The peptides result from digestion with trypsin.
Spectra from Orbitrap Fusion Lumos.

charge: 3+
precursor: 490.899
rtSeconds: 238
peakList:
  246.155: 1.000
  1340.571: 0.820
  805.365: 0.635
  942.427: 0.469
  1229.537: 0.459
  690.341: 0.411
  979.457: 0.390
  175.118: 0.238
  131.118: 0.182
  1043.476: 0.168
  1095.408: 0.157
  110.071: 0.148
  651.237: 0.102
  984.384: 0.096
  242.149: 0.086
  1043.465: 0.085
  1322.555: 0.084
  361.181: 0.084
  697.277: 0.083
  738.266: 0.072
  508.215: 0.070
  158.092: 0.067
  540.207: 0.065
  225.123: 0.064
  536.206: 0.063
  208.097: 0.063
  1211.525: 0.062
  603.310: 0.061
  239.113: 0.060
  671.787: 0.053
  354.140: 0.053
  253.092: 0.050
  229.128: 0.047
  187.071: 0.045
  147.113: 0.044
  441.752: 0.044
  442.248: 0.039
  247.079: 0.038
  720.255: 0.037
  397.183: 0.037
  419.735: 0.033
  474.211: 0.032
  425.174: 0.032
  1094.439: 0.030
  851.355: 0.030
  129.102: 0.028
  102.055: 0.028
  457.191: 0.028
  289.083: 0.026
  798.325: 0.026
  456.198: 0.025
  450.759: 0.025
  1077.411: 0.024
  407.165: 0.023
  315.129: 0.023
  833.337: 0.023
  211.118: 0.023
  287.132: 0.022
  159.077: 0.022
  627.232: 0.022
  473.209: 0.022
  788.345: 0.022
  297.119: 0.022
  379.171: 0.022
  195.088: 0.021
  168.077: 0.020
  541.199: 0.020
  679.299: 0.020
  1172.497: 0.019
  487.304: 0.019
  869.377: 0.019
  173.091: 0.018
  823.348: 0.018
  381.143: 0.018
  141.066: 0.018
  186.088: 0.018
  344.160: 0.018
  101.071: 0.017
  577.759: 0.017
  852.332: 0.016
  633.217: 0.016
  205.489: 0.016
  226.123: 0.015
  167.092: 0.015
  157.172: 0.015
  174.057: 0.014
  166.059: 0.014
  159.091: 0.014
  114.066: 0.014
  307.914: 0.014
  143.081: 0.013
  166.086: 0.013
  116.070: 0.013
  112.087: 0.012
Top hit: IQGETHDSIEDAR, very high, 99%
Molecular formula: C59H95N19O25
Share of listed intensity explained: 67%
Bond coverage: 10 of 12
Measured neutral mass: 1469.675 Da
Order taken from the database: G3-E4, I9-E10
Peak labels:
* 175.118 = y1
* 246.155 = y2
* 361.181 = y3
* 603.310 = y5
* 690.341 = y6
* 805.365 = y7
* 942.427 = y8
* 1043.476 = y9
* 1229.537 = y11
* 679.299 = y12²⁺
* 242.149 = b2
* 158.092 = y1-NH3
* 229.128 = y2-NH3
* 344.160 = y3-NH3
* 788.345 = y7-NH3
* 577.759 = y10-H2O²⁺
* 1211.525 = y11-H2O
* 1340.571 = y12-NH3
* 225.123 = b2-NH3
* 851.355 = b8-NH3
* 159.077 = internal GE-CO
* 186.088 = internal QG
* 187.071 = internal GE
* 211.118 = internal TH-CO
* 239.113 = internal TH
* 253.092 = internal HD
* 297.119 = internal QGE-H2O
* 315.129 = internal QGE
* 354.140 = internal THD
* 425.174 = internal GETH
* 101.071 = immonium Q
* 102.055 = immonium E
* 110.071 = immonium H
* 112.087 = immonium R-NH3